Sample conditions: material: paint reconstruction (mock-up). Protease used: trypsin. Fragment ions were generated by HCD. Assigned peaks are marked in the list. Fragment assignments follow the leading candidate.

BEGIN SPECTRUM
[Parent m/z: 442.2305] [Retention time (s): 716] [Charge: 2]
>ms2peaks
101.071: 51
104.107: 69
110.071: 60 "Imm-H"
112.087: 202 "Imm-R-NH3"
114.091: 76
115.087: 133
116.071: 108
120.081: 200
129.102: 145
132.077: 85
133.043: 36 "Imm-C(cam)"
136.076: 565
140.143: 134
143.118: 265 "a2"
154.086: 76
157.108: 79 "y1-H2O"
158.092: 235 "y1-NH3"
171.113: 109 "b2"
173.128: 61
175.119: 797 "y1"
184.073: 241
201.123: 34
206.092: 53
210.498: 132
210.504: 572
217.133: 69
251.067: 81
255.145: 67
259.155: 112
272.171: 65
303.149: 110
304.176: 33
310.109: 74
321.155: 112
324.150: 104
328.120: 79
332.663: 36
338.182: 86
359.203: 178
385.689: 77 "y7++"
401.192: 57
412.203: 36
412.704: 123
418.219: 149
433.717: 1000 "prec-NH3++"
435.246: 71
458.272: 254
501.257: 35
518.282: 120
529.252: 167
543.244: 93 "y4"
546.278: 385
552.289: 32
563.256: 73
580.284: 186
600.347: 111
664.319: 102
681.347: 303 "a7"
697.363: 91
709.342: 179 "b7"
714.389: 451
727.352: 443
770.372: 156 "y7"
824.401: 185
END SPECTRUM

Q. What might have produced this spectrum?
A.
1. IGGIC[Carbamidomethyl]HAR (confidence 0.95)

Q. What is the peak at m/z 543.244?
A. Peak at m/z 543.244, assigned y4: the last 4 residues (CHAR), charge 1+.